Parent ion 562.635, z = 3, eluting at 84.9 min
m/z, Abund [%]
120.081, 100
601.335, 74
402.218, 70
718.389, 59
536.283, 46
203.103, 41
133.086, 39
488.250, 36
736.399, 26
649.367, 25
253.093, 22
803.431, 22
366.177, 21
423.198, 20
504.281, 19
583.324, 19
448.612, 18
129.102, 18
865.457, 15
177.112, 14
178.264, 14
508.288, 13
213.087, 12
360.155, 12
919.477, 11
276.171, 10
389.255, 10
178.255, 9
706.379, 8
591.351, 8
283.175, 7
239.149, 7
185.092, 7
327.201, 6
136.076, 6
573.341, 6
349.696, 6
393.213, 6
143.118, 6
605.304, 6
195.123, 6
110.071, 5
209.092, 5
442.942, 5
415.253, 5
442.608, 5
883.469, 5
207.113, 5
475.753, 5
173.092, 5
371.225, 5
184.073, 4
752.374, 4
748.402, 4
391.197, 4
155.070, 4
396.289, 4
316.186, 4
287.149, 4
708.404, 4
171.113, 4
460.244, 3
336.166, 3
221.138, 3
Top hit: DHIGIISFPDFKIPS
Probability correct: 0.99
Mods: none; Share of listed intensity explained: 74%; Bond coverage: 11 of 14; Source protein: Complement C5 (C5, P01031); Position in protein: 178-192; Observed mass: 1684.883 Da
Interpreted peaks: {"110.071": "H immonium", "120.081": "F immonium", "143.118": "internal IG-CO", "171.113": "internal IG", "185.092": "y2-H2O", "203.103": "y2", "213.087": "internal PD", "253.093": "b2", "276.171": "internal FK", "316.186": "y3", "360.155": "internal FPD", "366.177": "b3", "389.255": "internal FKI", "391.197": "internal DFK", "393.213": "y7-H2O++", "402.218": "y7++", "423.198": "b4", "475.753": "y8++", "488.250": "internal PDFK", "504.281": "internal DFKI", "508.288": "a5", "536.283": "b5", "573.341": "y5-H2O", "591.351": "y5", "601.335": "internal PDFKI", "649.367": "b6", "706.379": "y6", "708.404": "y13-H2O++", "718.389": "b7-H2O", "736.399": "b7", "803.431": "y7", "865.457": "b8-H2O", "883.469": "b8"}

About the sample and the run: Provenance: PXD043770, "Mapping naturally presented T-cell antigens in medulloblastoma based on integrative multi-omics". The biological material was derived from Homo sapiens. Digestion: none; peptides measured without protease treatment. Which instrument and fragmentation? Orbitrap Fusion Lumos and HCD.